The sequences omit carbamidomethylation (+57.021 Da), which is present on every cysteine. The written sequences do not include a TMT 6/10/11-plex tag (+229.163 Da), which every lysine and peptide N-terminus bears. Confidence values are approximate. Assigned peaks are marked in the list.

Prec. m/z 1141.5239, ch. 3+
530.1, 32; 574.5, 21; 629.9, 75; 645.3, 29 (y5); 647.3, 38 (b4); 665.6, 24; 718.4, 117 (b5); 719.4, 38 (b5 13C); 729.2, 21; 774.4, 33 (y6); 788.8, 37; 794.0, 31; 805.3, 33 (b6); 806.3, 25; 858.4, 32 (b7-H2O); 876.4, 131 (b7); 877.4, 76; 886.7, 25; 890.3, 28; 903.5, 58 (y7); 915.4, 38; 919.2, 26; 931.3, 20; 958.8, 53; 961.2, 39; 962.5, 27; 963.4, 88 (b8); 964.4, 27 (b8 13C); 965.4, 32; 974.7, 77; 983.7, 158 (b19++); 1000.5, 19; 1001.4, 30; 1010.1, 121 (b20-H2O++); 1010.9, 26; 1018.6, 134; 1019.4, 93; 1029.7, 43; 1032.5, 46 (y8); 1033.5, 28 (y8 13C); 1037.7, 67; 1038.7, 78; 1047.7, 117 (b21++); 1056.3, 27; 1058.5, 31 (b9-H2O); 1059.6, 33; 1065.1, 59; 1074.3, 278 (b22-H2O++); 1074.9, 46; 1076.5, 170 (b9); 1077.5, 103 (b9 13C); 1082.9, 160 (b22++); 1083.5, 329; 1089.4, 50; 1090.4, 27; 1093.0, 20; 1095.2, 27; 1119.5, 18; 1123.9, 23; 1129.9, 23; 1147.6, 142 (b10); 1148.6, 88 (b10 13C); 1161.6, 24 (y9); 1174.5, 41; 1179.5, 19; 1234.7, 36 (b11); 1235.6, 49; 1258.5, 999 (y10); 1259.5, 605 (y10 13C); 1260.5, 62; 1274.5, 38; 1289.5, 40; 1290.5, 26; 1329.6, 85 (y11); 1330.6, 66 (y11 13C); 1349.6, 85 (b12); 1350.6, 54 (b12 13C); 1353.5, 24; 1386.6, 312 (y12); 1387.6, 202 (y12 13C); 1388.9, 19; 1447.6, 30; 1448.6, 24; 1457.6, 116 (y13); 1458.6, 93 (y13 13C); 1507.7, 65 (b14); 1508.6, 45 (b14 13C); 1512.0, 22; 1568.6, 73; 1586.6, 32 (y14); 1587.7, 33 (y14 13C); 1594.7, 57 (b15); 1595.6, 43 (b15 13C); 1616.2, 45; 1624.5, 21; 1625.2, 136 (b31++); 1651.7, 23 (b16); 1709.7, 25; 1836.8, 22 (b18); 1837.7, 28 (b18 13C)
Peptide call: DNSTASASLASN[Deamidated]GTSGGQEAGAPEEEEDELLR
Assignment confidence: 0.90
Other possibilities: none close
Mods: deamidation on N12
Molecular formula: C134[13C]4H221N38[15N]O62
Monoisotopic mass: 3421.5444 Da
Precursor mass error: +1.6 ppm
Matched intensity: 68%
Backbone bonds with an ion: 23 of 31
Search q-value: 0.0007
From protein: Remodeling and spacing factor 1 (RSF1, Q96T23)
Residues: 1396-1427

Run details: The sample was obtained from Homo sapiens. Digestion was done with trypsin. Peptides were fragmented with CID and the spectra were recorded on Orbitrap Fusion Lumos. The fragment scans are low resolution (about ±0.5 m/z).